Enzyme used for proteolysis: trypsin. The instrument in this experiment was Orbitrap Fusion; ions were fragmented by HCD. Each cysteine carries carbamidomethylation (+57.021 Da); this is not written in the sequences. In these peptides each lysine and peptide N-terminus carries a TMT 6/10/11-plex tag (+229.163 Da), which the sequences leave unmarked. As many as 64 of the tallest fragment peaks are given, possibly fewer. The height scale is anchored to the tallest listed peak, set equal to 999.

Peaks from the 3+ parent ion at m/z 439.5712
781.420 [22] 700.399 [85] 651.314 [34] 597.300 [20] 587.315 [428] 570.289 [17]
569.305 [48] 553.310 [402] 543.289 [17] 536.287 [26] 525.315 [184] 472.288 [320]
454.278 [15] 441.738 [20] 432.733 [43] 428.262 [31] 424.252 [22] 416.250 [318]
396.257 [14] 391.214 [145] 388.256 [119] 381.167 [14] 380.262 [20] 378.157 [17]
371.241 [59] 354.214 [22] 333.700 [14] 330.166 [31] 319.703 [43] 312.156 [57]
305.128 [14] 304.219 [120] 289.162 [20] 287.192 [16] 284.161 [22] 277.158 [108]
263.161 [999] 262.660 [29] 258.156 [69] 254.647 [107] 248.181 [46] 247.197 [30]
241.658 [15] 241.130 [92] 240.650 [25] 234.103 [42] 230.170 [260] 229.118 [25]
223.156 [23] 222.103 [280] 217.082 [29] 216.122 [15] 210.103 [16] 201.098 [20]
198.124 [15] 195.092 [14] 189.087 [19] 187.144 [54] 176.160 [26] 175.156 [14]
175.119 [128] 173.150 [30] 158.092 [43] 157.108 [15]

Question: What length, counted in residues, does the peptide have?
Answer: Residue count: 8.

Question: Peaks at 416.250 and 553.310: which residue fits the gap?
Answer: Gap 137.060: histidine (H), residue mass 137.059.

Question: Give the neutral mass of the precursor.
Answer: Result 1315.692 Da; calc: (m/z − 1.00728) × 3.

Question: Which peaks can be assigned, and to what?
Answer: 157.108 = y1-H2O | 158.092 = y1-NH3 | 175.119 = y1 | 230.170 = intact tag | 258.156 = y2-CH4SO | 277.158 = b2 2+ | 305.128 = y2-NH3 | 312.156 = internal IDT-H2O | 330.166 = internal IDT | 333.700 = b3 2+ | 371.241 = y3-CH4SO | 388.256 = a1 | 391.214 = b4 2+ | 416.250 = b1 | 432.733 = b5-H2O 2+ | 441.738 = b5 2+ | 472.288 = y4-CH4SO | 525.315 = a2 | 536.287 = y4 | 553.310 = b2 | 587.315 = y5-CH4SO | 651.314 = y5 | 700.399 = y6-CH4SO | 781.420 = b4

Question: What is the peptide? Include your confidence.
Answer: WHIDTIM(+15.99)R [firm, 99%]

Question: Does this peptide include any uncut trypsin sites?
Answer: No missed sites.

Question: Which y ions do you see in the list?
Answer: y1, y4 and y5.

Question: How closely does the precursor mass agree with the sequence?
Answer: By calculation the m/z is 439.5709, which means an error of +0.6 ppm.